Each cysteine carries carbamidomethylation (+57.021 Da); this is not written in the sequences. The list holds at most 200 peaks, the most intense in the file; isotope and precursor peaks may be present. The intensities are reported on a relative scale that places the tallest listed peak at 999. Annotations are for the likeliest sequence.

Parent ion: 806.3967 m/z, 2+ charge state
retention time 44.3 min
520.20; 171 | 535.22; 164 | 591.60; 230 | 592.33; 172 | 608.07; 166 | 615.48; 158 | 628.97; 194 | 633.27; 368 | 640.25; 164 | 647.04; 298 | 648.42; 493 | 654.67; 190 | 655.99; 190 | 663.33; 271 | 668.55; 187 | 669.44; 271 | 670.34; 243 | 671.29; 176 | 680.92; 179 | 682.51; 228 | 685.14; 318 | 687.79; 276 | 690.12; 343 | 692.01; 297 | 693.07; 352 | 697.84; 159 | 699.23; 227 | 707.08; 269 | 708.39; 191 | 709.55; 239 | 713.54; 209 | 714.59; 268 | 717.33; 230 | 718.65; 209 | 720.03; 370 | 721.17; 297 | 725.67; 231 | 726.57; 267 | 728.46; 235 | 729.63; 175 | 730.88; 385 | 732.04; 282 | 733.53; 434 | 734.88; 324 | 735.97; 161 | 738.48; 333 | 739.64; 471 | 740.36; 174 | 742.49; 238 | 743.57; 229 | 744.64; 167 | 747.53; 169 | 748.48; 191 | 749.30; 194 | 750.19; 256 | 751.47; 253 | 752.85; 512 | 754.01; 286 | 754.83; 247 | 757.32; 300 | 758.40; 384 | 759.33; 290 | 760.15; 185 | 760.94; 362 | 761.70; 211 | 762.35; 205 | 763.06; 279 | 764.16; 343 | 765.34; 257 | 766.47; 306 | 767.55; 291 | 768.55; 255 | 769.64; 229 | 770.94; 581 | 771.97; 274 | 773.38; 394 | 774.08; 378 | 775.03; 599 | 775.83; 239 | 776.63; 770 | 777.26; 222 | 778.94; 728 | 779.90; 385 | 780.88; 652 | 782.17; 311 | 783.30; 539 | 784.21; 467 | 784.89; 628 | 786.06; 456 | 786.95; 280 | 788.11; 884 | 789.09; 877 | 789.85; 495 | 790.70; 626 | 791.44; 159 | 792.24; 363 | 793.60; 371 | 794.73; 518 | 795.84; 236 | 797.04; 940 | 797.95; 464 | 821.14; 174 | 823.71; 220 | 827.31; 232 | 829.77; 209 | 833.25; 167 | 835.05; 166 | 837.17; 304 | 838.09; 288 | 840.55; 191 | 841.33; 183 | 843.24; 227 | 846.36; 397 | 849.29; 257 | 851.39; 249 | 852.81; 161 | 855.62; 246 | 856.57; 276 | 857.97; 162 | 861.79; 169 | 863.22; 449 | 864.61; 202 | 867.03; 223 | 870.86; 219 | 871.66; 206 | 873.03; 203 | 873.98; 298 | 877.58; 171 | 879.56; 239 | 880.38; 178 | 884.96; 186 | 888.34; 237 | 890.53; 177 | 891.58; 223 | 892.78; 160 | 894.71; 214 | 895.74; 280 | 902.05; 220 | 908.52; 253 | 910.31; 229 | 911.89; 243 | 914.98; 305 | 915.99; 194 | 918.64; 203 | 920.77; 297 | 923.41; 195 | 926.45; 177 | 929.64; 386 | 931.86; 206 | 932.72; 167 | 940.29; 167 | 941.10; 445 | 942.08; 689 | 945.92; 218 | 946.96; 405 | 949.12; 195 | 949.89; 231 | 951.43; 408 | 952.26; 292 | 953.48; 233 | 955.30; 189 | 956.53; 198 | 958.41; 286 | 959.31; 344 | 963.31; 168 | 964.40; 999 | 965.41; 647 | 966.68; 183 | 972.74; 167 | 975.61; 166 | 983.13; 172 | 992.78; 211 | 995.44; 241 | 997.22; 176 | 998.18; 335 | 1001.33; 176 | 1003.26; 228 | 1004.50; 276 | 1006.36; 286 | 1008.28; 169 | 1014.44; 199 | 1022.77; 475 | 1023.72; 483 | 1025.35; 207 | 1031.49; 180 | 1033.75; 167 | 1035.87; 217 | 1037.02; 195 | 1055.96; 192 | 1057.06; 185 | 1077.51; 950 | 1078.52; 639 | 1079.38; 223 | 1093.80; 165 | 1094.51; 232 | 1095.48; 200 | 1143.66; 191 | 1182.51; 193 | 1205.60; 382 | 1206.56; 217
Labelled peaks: 520.20 = b4; 535.22 = y5; 633.27 = b5; 648.42 = y6; 964.40 = b8; 965.41 = b8 iso1; 1077.51 = b9; 1078.52 = b9 iso1; 1205.60 = b10; 1206.56 = b10 iso1
Call: TFRDISEDLKSSVD (prob. 0.90)
Formula: C68H110N18O27 | Theoretical neutral mass: 1610.7788 Da | Bond coverage: 5 of 13 | Protein match: Transmembrane protein 245 (Tmem245, B1AZA5) | Taxon: Mus musculus | Residues the ladder does not order: T1-D4, S6-D8, S11-D14

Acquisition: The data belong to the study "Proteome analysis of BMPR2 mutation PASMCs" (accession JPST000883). Sampled organism(s): Mus musculus. Experimental condition: material: pulmonary artery smooth muscle cells; treatment: hypoxia. The digesting enzyme was trypsin. The spectra were recorded on Orbitrap Fusion ETD. Low-resolution MS/MS; allow 0.5 m/z on fragment masses.